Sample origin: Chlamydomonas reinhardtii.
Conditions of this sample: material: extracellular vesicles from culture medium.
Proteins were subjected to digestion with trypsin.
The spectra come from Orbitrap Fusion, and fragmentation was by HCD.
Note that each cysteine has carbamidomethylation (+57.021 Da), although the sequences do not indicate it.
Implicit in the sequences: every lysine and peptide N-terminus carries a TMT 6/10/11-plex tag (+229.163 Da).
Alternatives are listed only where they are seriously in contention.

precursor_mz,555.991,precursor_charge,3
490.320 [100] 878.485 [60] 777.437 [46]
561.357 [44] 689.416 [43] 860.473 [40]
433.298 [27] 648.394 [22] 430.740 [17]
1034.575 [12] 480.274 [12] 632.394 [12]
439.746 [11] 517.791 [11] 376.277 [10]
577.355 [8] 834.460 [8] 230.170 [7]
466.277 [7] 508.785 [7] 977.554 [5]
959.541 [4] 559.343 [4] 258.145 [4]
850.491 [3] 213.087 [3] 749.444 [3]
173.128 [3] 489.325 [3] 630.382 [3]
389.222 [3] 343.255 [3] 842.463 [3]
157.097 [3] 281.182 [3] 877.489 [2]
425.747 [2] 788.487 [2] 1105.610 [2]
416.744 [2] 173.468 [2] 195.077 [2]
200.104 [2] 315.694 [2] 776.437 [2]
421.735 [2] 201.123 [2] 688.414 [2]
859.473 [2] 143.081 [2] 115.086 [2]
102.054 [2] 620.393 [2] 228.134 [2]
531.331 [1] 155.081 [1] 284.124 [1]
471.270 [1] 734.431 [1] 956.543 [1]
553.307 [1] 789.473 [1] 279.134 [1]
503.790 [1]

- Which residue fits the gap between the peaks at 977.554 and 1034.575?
  The match is glycine (G): gap 57.021, residue mass 57.021.

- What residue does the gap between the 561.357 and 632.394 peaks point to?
  That is a gap of 71.037, so it matches alanine (A) (residue mass 71.037).

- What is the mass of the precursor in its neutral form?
  Neutral mass: 1664.951 Da; formula: (m/z − 1.00728) × 3.

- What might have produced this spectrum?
  LFSAETVGAAGGK (very high, 99%)

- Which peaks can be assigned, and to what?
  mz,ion
102.05,imm(E)
115.09,internal AA-CO
143.08,internal AA
157.10,internal VG
173.13,internal TV-CO
200.10,internal GAA
201.12,internal TV
228.13,internal VGA
230.17,cleaved tag
258.15,internal TVG
281.18,y4^2+
343.26,b1
376.28,y1
433.30,y2
490.32,b2
559.34,b3-H2O
561.36,y4
577.36,b3
630.38,b4-H2O
632.39,y5
648.39,b4
689.42,y6
749.44,a5
777.44,b5
788.49,y7
850.49,a6
860.47,b6-H2O
878.49,b6
959.54,b7-H2O
977.55,b7
1034.58,b8
1105.61,b9

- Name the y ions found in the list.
  y1, y2, y4, y5, y6 and y7.